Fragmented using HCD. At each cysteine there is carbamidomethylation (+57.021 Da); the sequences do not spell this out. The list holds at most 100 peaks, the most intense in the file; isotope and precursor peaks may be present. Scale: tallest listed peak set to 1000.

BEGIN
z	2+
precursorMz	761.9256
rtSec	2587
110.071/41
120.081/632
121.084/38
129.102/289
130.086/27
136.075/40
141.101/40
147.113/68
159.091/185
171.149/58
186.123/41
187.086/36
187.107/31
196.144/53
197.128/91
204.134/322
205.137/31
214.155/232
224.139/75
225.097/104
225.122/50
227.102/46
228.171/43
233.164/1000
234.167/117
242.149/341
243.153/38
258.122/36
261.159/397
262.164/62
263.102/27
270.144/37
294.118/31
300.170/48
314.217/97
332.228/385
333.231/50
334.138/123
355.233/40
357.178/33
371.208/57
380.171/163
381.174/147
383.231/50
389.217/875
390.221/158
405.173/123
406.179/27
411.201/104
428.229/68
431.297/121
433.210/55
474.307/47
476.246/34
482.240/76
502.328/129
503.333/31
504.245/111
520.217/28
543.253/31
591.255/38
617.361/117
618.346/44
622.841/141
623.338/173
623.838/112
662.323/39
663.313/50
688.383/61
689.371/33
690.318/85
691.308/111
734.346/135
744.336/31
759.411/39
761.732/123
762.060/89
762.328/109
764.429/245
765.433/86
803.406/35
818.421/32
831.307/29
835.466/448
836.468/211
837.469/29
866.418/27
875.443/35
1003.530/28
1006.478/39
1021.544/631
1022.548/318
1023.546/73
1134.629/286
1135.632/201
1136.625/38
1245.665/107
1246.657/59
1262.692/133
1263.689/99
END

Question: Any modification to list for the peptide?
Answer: The answer is no.

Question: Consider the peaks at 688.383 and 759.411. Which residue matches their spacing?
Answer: With a residue mass of 71.037, alanine (A) matches the gap of 71.028.

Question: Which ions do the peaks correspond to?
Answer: a2+ 233.164; b3+ 389.217; imm(F) 120.081; y9+ 1021.544; y8+ 835.466; b2+ 261.159; y3+ 332.228; internal IQ 242.149; y2+ 204.134; y9+ isotope 1022.548; y1-H2O+ 129.102; y10+ 1134.629; y7+ 764.429; internal IQ-CO 214.155; y8+ isotope 836.468; y10+ isotope 1135.632; imm(W) 159.091; y11-NH3++ 623.338; b3+ isotope 390.221; y11-H2O++ 622.841; y11+ 1262.692; internal AFDA 405.173; internal AFD 334.138; y4+ 431.297; a2+ isotope 234.167; y6+ 617.361; y11-NH3++ isotope 623.838; y11-NH3+ 1245.665; y11+ isotope 1263.689; y3-H2O+ 314.217; y7+ isotope 765.433; y9+ 2nd isotope 1023.546; internal QLW 428.229; y1+ 147.113; b2+ isotope 262.164; b5+ 688.383; b3-H2O+ 371.208; internal FDAV 433.210; y3+ isotope 333.231; internal LW 300.170; internal VK 228.171; y2-H2O+ 186.123; internal IQL 355.233; b6+ 759.411; imm(F) isotope 121.084; internal IQ isotope 243.153; internal WA 258.122; y2-NH3+ 187.107; y2+ isotope 205.137; y8+ 2nd isotope 837.469; y9-H2O+ 1003.530; internal WAFD 520.217; internal AFDA isotope 406.179; y1-NH3+ 130.086; internal FD 263.102

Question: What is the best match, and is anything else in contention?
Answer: FIQLWAFDAVKGK [secure, 99%]

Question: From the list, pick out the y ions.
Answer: y1, y2, y3, y4, y6, y7, y8, y9, y10 and y11.

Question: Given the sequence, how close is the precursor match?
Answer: theoretical_mz=761.9245; error=+1.5 ppm.

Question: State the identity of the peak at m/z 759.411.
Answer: m/z 759.411 represents b6+, namely the first 6 residues (FIQLWA), charge 1+.